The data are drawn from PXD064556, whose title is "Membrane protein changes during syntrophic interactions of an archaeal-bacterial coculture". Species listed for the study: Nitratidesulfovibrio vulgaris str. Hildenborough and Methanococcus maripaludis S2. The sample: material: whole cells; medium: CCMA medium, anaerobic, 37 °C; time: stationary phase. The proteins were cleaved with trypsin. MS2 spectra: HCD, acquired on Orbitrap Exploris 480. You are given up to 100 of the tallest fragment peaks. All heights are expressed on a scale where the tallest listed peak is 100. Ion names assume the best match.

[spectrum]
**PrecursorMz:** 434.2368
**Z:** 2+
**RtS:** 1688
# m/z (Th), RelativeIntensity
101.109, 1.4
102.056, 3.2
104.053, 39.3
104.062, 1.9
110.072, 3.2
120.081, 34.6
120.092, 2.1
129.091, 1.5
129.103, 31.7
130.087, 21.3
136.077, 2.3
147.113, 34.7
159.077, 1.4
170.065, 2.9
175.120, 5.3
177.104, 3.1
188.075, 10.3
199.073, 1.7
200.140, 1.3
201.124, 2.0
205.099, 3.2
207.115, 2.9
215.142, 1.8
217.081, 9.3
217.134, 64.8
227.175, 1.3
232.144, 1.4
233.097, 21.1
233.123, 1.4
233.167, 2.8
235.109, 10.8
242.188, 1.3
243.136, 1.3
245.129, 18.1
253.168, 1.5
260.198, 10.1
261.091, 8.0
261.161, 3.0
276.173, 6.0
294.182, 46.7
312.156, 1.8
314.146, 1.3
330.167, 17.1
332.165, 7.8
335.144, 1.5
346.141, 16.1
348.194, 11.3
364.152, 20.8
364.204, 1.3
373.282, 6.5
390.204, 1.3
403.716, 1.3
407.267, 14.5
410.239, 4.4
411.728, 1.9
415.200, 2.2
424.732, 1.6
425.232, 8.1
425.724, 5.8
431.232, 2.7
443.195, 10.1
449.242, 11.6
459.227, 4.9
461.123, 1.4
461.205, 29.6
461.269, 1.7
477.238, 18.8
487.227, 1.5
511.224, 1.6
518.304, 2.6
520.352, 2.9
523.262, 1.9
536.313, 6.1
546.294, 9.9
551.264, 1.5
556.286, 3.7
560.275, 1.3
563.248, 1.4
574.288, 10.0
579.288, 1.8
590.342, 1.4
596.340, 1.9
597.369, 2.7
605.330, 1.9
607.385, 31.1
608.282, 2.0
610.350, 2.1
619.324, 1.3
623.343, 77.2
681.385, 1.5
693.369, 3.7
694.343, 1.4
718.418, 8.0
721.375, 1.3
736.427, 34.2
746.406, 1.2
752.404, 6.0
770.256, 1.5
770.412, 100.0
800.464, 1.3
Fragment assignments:
mz,ion
147.113,y1
260.198,y2
373.282,y3
520.352,y4
607.385,y5
736.427,y6
261.091,b2
608.282,b5
129.103,y1-H2O
130.087,y1-NH3
242.188,y2-H2O
718.418,y6-H2O
233.097,a2
425.232,precursor-H2O^2
425.724,precursor-NH3^2
346.141,internal ESF-H2O
348.194,internal SFL
364.152,internal ESF
477.238,internal ESFL
101.109,immonium K
102.056,immonium E
104.053,immonium M
120.081,immonium F
Candidate: MESFLLK
Probability correct: 99%
Also possible: none
PTMs: none | Molecular formula: C40H66N8O11S | Order not shown by the fragments: none